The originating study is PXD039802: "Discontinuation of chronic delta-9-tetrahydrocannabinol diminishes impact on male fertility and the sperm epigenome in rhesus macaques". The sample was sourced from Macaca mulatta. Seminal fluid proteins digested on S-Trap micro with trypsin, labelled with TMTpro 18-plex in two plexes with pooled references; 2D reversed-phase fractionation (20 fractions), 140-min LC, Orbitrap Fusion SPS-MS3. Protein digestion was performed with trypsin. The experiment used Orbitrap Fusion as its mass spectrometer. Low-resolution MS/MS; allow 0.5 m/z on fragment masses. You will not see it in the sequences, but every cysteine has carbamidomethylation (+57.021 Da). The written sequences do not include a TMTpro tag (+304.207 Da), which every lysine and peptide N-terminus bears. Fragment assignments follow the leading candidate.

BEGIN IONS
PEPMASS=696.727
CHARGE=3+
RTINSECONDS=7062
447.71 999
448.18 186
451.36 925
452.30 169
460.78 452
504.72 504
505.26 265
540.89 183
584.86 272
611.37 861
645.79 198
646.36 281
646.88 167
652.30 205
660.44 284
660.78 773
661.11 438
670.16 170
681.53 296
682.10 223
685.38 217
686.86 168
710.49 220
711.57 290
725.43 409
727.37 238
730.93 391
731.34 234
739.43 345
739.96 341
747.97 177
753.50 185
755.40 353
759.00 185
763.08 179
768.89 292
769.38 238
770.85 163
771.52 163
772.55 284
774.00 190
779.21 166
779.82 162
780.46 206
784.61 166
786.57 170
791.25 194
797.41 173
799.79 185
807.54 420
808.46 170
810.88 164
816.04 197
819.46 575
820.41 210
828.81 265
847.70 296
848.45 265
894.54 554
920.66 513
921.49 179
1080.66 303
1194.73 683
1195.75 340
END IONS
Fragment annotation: 451.36 y1 | 452.30 y1 M+1 | 460.78 b5++ | 504.72 y5++ | 540.89 b6++ | 584.86 y6++ | 611.37 y2 | 646.36 b8++ | 739.43 b9++ | 780.46 y3-NH3 | 797.41 y3 | 807.54 b4 | 808.46 b4 M+1 | 819.46 b10++ | 894.54 y4 | 920.66 b5 | 921.49 b5 M+1 | 1080.66 b6 | 1194.73 b7 | 1195.75 b7 M+1
Best candidate: ILYLLCNPWCK
Estimated probability: 99%
Molecular formula: C85[13C]14H156N18[15N]4O22S2
Explained intensity: 41%
Backbone bonds with an ion: 7 of 10
Source protein: Protein-glutamine gamma-glutamyltransferase 4 (TGM4, A0A5F8AHV0)
Protein's organism: Macaca mulatta
Residues the ladder does not order: I1-L4